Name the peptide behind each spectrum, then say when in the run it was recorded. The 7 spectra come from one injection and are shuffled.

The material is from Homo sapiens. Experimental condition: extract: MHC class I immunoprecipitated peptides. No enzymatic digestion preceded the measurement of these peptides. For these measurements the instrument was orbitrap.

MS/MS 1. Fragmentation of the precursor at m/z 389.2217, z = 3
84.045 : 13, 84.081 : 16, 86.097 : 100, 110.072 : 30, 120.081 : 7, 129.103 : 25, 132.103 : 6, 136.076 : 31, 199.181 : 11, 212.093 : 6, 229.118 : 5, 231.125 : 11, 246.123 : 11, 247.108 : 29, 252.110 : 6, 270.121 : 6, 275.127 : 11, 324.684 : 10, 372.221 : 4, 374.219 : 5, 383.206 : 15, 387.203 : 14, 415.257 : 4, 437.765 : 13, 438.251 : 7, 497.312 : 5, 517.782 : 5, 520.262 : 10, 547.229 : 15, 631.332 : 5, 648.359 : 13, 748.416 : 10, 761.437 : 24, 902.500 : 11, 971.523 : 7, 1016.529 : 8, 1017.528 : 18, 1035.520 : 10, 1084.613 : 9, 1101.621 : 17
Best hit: QYLIKHHNI (prob. 99%)
Peak annotations: immonium Q-NH3 = 84.045; immonium K-NH3 = 84.081; immonium L/I = 86.097; immonium H = 110.072; y1 = 132.103; immonium Y = 136.076; y2-NH3 = 229.118; internal HN = 252.110; internal HH = 275.127; y5 2+ = 324.684; y3 = 383.206; b3-H2O = 387.203; y7 2+ = 437.765; b8 2+ = 517.782; y4 = 520.262; y5-NH3 = 631.332; y5 = 648.359; y6 = 761.437; b7-H2O = 902.500; b8-H2O = 1016.529; b8-NH3 = 1017.528
Eluted at 35.0 min

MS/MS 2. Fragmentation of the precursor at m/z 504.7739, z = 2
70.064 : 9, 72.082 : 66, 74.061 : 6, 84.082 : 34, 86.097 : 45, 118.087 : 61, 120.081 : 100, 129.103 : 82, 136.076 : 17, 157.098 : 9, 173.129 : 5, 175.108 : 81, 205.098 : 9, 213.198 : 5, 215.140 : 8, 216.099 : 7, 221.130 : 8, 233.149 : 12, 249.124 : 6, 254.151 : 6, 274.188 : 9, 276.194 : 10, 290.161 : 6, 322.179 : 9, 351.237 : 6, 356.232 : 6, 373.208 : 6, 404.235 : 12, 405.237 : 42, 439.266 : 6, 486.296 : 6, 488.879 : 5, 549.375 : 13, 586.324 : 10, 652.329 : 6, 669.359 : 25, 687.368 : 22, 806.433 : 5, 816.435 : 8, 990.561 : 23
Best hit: KLNTETFGV (prob. 99%)
Peak annotations: immonium V = 72.082; immonium T = 74.061; immonium K-NH3 = 84.082; immonium L/I = 86.097; y1 = 118.087; immonium F = 120.081; y2-H2O = 157.098; y2 = 175.108; internal FG = 205.098; internal NT = 216.099; internal TF-CO = 221.130; internal TF = 249.124; y3 = 322.179; b3 = 356.232; b4-H2O = 439.266; b5 = 586.324; b6-H2O = 669.359; b6 = 687.368; b7-H2O = 816.435
Eluted at 60.2 min

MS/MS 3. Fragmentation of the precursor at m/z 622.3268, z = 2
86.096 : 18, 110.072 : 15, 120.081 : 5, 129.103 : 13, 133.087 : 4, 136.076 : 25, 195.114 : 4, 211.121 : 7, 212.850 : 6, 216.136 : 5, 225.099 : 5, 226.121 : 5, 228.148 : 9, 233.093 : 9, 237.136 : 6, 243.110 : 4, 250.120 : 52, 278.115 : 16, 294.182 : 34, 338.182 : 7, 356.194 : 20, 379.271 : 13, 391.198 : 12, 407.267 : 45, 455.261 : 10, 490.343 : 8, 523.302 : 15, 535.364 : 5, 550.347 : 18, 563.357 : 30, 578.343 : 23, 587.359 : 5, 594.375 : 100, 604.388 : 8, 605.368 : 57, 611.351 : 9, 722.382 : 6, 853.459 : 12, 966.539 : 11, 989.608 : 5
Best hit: NYLNQGVVHSI (prob. 99%)
Peak annotations: immonium L/I = 86.096; immonium H = 110.072; immonium Y = 136.076; a2 = 250.120; b2 = 278.115; y3-H2O = 338.182; y3 = 356.194; b3 = 391.198; y4 = 455.261; y6 = 611.351; y7-NH3 = 722.382; y8 = 853.459; y9 = 966.539
Eluted at 65.3 min

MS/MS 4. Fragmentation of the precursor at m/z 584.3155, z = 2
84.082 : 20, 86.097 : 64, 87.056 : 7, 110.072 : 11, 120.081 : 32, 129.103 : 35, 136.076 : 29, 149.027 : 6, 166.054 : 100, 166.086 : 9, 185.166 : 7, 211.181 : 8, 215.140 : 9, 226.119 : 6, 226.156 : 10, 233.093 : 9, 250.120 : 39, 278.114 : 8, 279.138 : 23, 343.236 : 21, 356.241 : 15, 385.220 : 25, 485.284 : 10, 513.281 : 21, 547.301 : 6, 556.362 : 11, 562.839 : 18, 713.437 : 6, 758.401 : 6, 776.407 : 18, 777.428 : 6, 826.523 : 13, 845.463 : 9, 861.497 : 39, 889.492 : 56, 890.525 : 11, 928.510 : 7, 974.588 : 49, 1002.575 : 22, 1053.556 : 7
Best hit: NYIRAGTLIM(ox) (prob. 99%)
Peak annotations: immonium L/I = 86.097; a1 = 87.056; immonium Y = 136.076; y1 = 166.054; y2-CH4SO = 215.140; a2 = 250.120; b2 = 278.114; y2 = 279.138; b4 = 547.301; y7-CH4SO = 713.437; b7-H2O = 758.401; b7 = 776.407; y7 = 777.428; a8 = 861.497; b8 = 889.492; a9 = 974.588; b9 = 1002.575
Eluted at 61.2 min

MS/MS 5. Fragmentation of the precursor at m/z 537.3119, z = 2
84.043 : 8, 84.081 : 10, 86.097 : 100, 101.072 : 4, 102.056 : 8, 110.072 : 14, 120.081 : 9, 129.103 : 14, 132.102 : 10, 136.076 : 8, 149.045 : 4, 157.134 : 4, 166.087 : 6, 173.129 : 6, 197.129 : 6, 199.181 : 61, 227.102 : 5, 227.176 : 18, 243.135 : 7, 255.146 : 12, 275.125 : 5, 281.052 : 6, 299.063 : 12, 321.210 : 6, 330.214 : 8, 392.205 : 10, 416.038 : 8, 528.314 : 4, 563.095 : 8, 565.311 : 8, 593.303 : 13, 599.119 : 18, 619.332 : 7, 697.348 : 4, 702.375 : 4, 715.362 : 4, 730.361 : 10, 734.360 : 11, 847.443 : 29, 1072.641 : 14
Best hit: IILDNLHHV (prob. 99%)
Peak annotations: immonium L/I = 86.097; immonium H = 110.072; a2 = 199.181; b2 = 227.176; y2 = 255.146; internal HH = 275.125; y3 = 392.205; y5 = 619.332; y6 = 734.360; y7 = 847.443
Eluted at 59.7 min

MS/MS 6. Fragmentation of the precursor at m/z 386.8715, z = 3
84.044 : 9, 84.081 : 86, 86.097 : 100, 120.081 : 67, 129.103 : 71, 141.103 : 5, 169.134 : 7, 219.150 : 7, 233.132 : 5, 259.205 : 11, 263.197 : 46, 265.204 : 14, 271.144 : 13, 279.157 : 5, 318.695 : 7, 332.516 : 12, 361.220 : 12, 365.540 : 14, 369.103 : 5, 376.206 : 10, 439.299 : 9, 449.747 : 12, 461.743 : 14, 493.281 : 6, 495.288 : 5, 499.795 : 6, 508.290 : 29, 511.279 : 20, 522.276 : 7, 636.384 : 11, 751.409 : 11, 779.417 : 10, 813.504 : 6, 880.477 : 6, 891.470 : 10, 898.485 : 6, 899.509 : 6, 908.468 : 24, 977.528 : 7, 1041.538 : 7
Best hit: M(ox)LFDKFRSV (prob. 99%)
Peak annotations: immonium K-NH3 = 84.081; immonium L/I = 86.097; immonium F = 120.081; a2 = 233.132; y5 2+ = 318.695; y3 = 361.220; prec-CH4SO 3+ = 365.540; y6 2+ = 376.206; y7 2+ = 449.747; y4 = 508.290; y5 = 636.384; y6 = 751.409; y7-H2O = 880.477; y7 = 898.485; b8-CH4SO = 977.528; b8 = 1041.538
Eluted at 64.2 min

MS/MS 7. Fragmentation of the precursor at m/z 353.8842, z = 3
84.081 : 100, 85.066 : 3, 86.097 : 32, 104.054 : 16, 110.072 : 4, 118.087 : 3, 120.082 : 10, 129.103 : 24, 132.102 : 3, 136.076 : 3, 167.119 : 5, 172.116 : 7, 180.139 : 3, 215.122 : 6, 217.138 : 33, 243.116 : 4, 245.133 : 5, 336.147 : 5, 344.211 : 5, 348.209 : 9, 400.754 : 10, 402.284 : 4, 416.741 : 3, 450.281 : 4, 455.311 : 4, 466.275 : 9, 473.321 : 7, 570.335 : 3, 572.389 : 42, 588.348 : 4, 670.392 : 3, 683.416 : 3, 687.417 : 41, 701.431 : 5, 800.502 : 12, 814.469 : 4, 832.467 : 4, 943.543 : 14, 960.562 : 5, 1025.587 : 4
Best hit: KMLDGLRKV (prob. 99%)
Peak annotations: immonium K-NH3 = 84.081; immonium L/I = 86.097; immonium M = 104.054; y1 = 118.087; internal ML-CO = 217.138; b2-NH3 = 243.116; internal ML = 245.133; y6 2+ = 344.211; prec-NH3 3+ = 348.209; y7 2+ = 400.754; y3 = 402.284; internal GLRK = 455.311; y8 2+ = 466.275; y5 = 572.389; y6-NH3 = 670.392; y6 = 687.417; y7 = 800.502; b7 = 814.469
Eluted at 44.8 min